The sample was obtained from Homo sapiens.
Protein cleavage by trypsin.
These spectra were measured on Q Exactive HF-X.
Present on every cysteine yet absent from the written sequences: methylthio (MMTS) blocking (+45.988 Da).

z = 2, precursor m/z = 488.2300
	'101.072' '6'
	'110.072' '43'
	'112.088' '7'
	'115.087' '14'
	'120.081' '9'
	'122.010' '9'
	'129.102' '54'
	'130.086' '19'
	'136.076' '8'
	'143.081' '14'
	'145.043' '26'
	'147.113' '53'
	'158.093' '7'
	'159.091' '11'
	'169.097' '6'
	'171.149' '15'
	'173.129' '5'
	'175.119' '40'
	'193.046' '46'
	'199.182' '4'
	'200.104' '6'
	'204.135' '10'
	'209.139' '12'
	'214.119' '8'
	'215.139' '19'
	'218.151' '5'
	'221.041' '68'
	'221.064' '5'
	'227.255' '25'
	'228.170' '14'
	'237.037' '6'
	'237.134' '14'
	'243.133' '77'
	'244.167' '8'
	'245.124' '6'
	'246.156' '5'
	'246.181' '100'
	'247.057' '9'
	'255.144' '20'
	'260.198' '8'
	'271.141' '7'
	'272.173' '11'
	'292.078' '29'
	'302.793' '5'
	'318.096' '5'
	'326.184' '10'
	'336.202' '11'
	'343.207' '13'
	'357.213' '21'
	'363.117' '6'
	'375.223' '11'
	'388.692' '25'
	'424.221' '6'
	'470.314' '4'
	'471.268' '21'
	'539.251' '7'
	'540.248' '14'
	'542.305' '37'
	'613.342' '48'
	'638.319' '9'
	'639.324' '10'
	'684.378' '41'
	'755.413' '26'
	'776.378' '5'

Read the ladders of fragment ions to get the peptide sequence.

For the precursor at m/z 488.2300 in charge state 2+, the neutral mass is 974.445 Da.

The y series is read from the C-terminus and starts from water plus a proton (19.018):
y1 175.119: +156.101 = R
y2 272.173: +97.054 = P
y3 343.207: +71.034 = A
y4 471.268: +128.061 = Q
y5 542.305: +71.037 = A
y6 613.342: +71.037 = A
y7 684.378: +71.036 = A
y8 755.413: +71.035 = A
The gap from the last y ion to the whole peptide (MH+) is 220.04, which corresponds to a gap that fits A + C(+45.99) (order open)

b-ion series, N-terminus onward, starting at 1.007 (a proton):
b2 221.041: +220.034 = a gap that fits A + C(+45.99) (order open)
b3 292.078: +71.037 = A
b4 363.117: +71.039 = A

From these steps alone: <220.034>AAAAQAPR.

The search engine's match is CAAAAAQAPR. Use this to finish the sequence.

C(+45.99)A accounts for the 220.034 gap (calc. 220.034).
Its calculated mass is 974.443 Da, and the precursor gives 974.445.

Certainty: 99%
Identified fragments:
221.041 → b2
613.342 → y6
193.046 → a2
684.378 → y7
175.119 → y1
542.305 → y5
292.078 → b3
755.413 → y8
471.268 → y4
255.144 → y2-NH3
343.207 → y3
272.173 → y2
326.184 → y3-NH3
122.010 → a1
214.119 → internal AAA
112.088 → imm. R-NH3
271.141 → internal AAQ
158.093 → y1-NH3
101.072 → imm. Q
363.117 → b4